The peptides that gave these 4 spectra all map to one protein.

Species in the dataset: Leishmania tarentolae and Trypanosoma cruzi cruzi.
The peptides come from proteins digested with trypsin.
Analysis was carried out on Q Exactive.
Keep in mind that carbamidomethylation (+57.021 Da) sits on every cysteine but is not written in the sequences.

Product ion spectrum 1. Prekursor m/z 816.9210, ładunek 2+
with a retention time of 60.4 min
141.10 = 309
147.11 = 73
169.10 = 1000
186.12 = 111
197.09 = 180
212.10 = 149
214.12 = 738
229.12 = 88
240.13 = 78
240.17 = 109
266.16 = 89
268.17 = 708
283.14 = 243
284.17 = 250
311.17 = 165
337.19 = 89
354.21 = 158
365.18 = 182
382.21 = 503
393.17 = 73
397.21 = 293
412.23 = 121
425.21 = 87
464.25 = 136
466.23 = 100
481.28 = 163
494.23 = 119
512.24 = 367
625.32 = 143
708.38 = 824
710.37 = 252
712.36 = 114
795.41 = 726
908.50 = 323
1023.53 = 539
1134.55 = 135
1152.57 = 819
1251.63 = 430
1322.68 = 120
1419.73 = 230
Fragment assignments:
- 141.10: PA-CO internal
- 147.11: y1
- 169.10: PA internal
- 186.12: a2
- 197.09: b2-NH3
- 212.10: NP internal
- 214.12: b2
- 229.12: VE internal
- 266.16: y2-H2O
- 268.17: PAV internal
- 283.14: NPA internal
- 284.17: y2
- 311.17: b3
- 354.21: a4
- 365.18: b4-NH3
- 382.21: b4
- 397.21: PAVE internal
- 412.23: y3
- 425.21: PAQQ internal
- 464.25: b5-NH3
- 481.28: b5
- 512.24: PAVED internal
- 625.32: PAVEDL internal
- 708.38: y6
- 710.37: y13++
- 795.41: y7
- 908.50: y8
- 1023.53: y9
- 1134.55: y10-H2O
- 1152.57: y10
- 1251.63: y11
- 1322.68: y12
- 1419.73: y13
Ranked matches: {"VNPAVEDLSPAQQHK": "99%"}

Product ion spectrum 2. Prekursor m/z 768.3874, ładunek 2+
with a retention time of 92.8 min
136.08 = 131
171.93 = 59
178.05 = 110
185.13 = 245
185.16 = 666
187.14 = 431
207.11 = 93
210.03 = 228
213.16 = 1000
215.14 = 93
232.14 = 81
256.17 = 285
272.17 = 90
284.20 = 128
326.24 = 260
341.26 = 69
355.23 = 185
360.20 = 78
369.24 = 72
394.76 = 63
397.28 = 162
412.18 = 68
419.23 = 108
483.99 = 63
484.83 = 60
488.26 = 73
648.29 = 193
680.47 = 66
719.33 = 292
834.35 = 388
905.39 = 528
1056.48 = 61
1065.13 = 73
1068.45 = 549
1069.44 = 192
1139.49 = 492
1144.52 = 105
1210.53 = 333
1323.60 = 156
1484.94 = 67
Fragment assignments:
- 136.08: imm Y
- 185.13: LA internal
- 185.16: a2
- 213.16: b2
- 232.14: y2
- 256.17: LAA internal
- 284.20: VLA internal
- 326.24: b3
- 355.23: VLAA internal
- 360.20: y3
- 397.28: b4
- 419.23: LAAY internal
- 488.26: y4
- 648.29: y5
- 719.33: y6
- 834.35: y7
- 905.39: y8
- 1068.45: y9
- 1139.49: y10
- 1210.53: y11
Ranked matches: {"LVLAAYADACQQGR": "99%"}

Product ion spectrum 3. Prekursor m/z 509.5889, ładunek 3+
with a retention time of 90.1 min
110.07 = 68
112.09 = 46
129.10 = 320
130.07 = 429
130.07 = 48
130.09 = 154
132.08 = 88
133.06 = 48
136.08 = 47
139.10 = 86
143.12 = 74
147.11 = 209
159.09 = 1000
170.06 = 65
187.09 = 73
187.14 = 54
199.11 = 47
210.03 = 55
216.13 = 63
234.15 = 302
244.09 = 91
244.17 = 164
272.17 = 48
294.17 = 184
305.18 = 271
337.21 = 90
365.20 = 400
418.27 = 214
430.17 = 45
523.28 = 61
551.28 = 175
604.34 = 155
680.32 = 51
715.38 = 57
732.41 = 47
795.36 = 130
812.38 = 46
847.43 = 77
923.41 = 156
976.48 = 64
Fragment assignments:
- 110.07: imm H
- 112.09: imm R-NH3
- 129.10: y1-H2O
- 130.09: y1-NH3
- 147.11: y1
- 159.09: imm W
- 216.13: y2-H2O
- 234.15: y2
- 244.09: DQ internal
- 294.17: b2
- 305.18: y3
- 337.21: a3
- 365.20: b3
- 418.27: y4
- 430.17: DQW internal
- 604.34: y5
- 680.32: b5
- 715.38: y6-NH3
- 732.41: y6
- 795.36: b6
- 847.43: y7
- 923.41: b7
- 976.48: y8
Ranked matches: {"RHAWEDQWLASK": "99%"}

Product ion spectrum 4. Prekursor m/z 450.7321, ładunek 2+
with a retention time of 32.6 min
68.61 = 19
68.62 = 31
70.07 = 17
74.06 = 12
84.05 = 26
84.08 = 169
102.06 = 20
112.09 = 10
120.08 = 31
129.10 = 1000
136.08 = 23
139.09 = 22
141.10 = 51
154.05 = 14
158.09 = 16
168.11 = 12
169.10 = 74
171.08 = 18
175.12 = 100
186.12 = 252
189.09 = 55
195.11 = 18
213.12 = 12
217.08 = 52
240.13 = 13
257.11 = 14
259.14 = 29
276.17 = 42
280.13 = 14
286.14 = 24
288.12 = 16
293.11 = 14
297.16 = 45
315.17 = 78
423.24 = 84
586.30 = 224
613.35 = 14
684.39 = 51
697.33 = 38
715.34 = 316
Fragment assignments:
- 74.06: imm T
- 84.05: imm E-H2O
- 84.08: imm K-NH3
- 102.06: imm E
- 112.09: imm R-NH3
- 120.08: imm F
- 136.08: imm Y
- 158.09: y1-NH3
- 168.11: b2-H2O
- 169.10: b2-NH3
- 175.12: y1
- 186.12: b2
- 259.14: y2-NH3
- 276.17: y2
- 293.11: EY internal
- 297.16: b3-H2O
- 315.17: b3
- 423.24: y3
- 586.30: y4
- 697.33: y5-H2O
- 715.34: y5
Ranked matches: {"GKEYFTR": "99%"}

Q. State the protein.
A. Uncharacterized protein (LtaPh_2206691, A0A640KGV0, Leishmania tarentolae).

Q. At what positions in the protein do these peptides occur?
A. VNPAVEDLSPAQQHK (75-89), LVLAAYADACQQGR (90-103), RHAWEDQWLASK (187-198), GKEYFTR (209-215).

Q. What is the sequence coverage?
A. 16% of the protein: 48 of 302 residues.